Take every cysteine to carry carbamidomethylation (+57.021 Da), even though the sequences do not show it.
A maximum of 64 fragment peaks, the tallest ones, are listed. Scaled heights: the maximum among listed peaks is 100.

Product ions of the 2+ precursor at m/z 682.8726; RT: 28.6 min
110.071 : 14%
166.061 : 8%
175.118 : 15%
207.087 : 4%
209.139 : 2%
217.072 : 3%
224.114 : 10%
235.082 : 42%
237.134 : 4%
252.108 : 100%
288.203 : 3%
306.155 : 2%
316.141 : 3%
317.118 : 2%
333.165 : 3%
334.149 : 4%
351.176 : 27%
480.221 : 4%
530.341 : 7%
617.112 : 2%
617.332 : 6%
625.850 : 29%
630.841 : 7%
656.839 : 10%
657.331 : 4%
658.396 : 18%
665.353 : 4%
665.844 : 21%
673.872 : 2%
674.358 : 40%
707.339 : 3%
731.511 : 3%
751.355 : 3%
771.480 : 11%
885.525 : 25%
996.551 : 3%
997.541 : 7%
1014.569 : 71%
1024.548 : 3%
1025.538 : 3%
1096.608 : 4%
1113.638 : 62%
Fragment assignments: 175.118 [y1]; 288.203 [y2]; 530.341 [y3]; 658.396 [y4]; 771.480 [y5]; 885.525 [y6]; 1014.569 [y7]; 1113.638 [y8]; 625.850 [y9(2+)]; 252.108 [b2]; 351.176 [b3]; 480.221 [b4]; 707.339 [b6]; 996.551 [y7-H2O]; 997.541 [y7-NH3]; 1096.608 [y8-NH3]; 617.332 [y9-NH3(2+)]; 235.082 [b2-NH3]; 333.165 [b3-H2O]; 334.149 [b3-NH3]; 224.114 [a2]; 673.872 [p-H2O(2+)]; 674.358 [p-NH3(2+)]; 209.139 [internal HV-CO]; 237.134 [internal HV]; 110.071 [Imm-H]
Matches:
1. NHVENLQK(+114.04)LR (prob. 99%)
Formula: C57H97N21O18; Calculated mass: 1363.7320 Da; Mass error: -1.0 ppm; Cleavages seen: 9 of 9; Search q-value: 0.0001; Source protein: S-adenosylmethionine-dependent nucleotide dehydratase RSAD2 (Rsad2, Q8CBB9); Position in protein: 200-209; Taxon: Mus musculus; Neutral mass: 1363.731 Da

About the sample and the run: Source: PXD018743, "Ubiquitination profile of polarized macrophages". The sample derives from Mus musculus. Experimental condition: material: macrophages; treatment: lipopolysaccharide; extract: K-ε-GG ubiquitin remnant peptide enrichment. The enzyme used for digestion was trypsin. How were the spectra acquired? On Q Exactive, using HCD.